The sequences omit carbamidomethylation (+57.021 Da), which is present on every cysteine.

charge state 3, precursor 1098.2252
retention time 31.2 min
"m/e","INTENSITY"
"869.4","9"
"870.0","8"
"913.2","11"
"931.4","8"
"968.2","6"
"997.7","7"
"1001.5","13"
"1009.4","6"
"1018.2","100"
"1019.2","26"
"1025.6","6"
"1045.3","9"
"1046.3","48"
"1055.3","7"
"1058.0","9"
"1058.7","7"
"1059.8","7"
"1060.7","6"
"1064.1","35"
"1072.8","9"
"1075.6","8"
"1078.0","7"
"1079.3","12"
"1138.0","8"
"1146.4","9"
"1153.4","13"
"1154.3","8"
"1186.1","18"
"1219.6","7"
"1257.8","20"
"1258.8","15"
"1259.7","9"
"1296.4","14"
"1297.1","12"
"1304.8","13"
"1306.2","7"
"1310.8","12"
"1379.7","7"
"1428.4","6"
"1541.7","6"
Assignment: KLPVVFHTGYDPISPGCIHATPEAVVEMAR via the M+1 peak (40%) / another sequence or form (60%)
Observed mass: 3291.654 Da (M+1 peak)
Peaks accounted for:
y16++: 869.4
y17++: 913.2
y9: 1001.5
y19++: 1018.2
y20++: 1075.6
b21++: 1146.4
b11: 1257.8
b11 M+1: 1258.8
y24++: 1304.8
y12: 1310.8

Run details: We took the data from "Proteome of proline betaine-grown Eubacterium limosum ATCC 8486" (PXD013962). The sample material stems from Eubacterium limosum. Conditions of this sample: strain: ATCC 8486; material: cells; medium: defined medium with 50 mM proline betaine; treatment: growth substrate proline betaine. Proteolysis: trypsin. The spectra were recorded on Orbitrap Fusion. Fragment masses are of low resolution, good to about 0.5 m/z.